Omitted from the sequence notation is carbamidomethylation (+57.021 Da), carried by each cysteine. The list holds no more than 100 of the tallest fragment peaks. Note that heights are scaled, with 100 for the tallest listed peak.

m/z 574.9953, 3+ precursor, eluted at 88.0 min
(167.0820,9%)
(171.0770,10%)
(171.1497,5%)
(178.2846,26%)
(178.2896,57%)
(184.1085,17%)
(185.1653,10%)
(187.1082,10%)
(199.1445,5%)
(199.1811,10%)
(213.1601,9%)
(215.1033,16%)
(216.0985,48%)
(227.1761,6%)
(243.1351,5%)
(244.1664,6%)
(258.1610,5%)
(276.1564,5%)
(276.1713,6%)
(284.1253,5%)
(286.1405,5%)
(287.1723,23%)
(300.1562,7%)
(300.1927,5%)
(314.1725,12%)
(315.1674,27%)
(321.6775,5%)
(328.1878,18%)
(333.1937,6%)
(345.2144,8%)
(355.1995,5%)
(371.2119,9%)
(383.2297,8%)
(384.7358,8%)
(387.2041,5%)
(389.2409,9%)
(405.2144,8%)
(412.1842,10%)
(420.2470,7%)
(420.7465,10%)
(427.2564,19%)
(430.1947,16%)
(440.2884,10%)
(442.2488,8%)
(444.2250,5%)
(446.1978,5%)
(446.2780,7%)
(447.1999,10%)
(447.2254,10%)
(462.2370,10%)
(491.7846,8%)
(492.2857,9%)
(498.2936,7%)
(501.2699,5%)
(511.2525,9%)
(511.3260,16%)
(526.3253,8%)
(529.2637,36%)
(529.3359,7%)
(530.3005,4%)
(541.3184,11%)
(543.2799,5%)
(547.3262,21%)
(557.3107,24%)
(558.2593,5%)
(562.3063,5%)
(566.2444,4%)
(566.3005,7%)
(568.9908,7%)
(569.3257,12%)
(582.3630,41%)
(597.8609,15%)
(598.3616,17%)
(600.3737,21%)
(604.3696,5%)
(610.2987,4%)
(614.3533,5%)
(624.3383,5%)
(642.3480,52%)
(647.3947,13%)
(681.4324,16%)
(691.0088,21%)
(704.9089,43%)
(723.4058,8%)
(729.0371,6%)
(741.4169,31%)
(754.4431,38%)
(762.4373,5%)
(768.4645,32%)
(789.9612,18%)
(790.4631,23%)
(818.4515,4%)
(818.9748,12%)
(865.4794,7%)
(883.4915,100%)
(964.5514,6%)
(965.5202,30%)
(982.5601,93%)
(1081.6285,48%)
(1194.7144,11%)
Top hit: SGAVDVIVVDS[Dehydrated]VAALTPK, 35%; SGAVDVIVVDSVAALT[Dehydrated]PK, 15%
Peak identities (top candidate): y9 at 883.4915, y10 at 982.5601, b7 at 642.3480, y11 at 1081.6285, b3 at 216.0985, y14^2 at 704.9089, y6-18 at 582.3630, y15^2 at 754.4431, b6 at 529.2637, y8 at 768.4645, b8 at 741.4169, b4 at 315.1674, a4 at 287.1723, y16^2 iso1 at 790.4631, y6 at 600.3737, internal VDVI at 427.2564, y16^2 at 789.9612, y3-17 at 328.1878, y12^2 iso1 at 598.3616, y5-18 at 511.3260, internal VD at 215.1033, b5 at 430.1947, y7-18 at 681.4324, y12^2 at 597.8609, y13^2 at 647.3947, precursor-18^3 iso1 at 569.3257, internal VDV at 314.1725, y11^2 at 541.3184, y12 at 1194.7144, y4-18 at 440.2884, internal VI-28 at 185.1653, b5-18 at 412.1842, internal VD-28 at 187.1082, y10^2 iso1 at 492.2857, internal VI at 213.1601, b6-18 at 511.2525, y8^2 at 384.7358, y3 at 345.2144, y10^2 at 491.7846, internal ALTP at 383.2297, b8-18 at 723.4058, y9^2 at 442.2488, precursor-18^3 at 568.9908, y9-18 at 865.4794, y5 at 529.3359, y2 at 244.1664, y10-18 at 964.5514, b7-18 at 624.3383, internal VV-28 at 171.1497, a6 at 501.2699, a7 at 614.3533, internal VDS[Dehydrated] at 284.1253, internal AVD at 286.1405, internal VV at 199.1445

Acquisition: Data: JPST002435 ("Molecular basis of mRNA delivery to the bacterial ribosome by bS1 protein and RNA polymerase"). The sample was prepared from Escherichia coli. Sample conditions: fraction: peptide SEC fraction 8. Digested with trypsin. MS2 spectra: HCD, acquired on Orbitrap Fusion Lumos.